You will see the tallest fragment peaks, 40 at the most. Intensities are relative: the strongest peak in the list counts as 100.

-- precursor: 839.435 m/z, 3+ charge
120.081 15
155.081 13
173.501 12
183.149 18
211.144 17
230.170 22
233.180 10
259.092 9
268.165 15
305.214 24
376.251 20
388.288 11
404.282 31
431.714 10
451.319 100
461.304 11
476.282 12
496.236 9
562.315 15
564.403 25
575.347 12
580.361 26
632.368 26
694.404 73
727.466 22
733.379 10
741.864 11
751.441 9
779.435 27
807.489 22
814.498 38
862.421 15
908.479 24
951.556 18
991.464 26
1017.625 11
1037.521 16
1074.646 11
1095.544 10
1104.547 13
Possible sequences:
* [TMTpro]-AGEGNEEISNM[Oxidation]IHSYIK[TMTpro] (prob. 99%)
PTMs: a TMTpro tag on the N-terminus, oxidation on M11 and a TMTpro tag on K17; Molecular formula: C96[13C]14H176N24[15N]4O36S; Theoretical neutral mass: 2515.2874 Da; Bonds covered: 11 of 16; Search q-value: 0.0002
Fragment matches: {"cleaved tag": 305.21, "b1": 376.25, "y1": 451.32, "y5++": 476.28, "b3": 562.32, "y2": 564.40, "y3": 727.47, "b5": 733.38, "y4": 814.50, "b6": 862.42, "y5": 951.56, "b7": 991.46, "b8": 1104.55}

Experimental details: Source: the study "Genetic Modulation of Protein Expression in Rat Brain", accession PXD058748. Biological source: Rattus norvegicus. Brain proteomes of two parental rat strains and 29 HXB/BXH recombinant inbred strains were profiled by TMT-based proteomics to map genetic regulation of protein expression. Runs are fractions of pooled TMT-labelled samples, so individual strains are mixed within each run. Conditions of this sample: material: whole brain. Proteins were subjected to digestion with trypsin. The mass spectrometer used was Orbitrap Fusion, with HCD as the fragmentation method.